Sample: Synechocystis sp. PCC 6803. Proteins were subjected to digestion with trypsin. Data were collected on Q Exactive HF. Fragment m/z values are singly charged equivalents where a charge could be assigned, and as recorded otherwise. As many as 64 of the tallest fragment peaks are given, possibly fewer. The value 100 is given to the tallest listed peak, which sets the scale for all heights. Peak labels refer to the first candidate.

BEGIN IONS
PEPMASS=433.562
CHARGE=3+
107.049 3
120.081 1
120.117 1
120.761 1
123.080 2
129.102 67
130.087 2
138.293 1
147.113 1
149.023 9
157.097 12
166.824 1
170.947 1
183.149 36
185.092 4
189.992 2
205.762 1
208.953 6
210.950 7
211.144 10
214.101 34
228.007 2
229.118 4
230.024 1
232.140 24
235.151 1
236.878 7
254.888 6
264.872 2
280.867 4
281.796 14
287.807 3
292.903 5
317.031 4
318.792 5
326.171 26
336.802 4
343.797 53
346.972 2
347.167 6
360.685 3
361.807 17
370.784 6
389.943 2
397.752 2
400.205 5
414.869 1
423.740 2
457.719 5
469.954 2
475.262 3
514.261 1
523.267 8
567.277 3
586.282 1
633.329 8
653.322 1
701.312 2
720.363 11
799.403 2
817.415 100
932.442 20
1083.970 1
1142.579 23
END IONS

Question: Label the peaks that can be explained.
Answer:
mz,ion
232.140,y2 +GR
347.167,y3 +D
475.262,y4 +K
633.329,y6 +GT
720.363,y7 +S
360.685,y7^2
817.415,y8 +P
932.442,y9 +D
523.267,y10^2 +L
1142.579,y11 +P
157.097,b2 +GV
799.403,y8-H2O
400.205,y8-H2O^2
457.719,y9-H2O^2
514.261,y10-H2O^2
129.102,a2
183.149,int(PL-CO)
185.092,int(PS)
211.144,int(PL)
229.118,int(LD)
326.171,int(PLD)
567.277,int(PLDPSG)
586.282,int(PSGTKD)

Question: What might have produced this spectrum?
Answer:
#1 GVPLDPSGTKDGR: 0.99

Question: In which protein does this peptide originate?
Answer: Sll0359 protein (sll0359, P74426), residues 86 to 98.

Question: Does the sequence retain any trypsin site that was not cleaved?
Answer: 1, C-terminal to K10.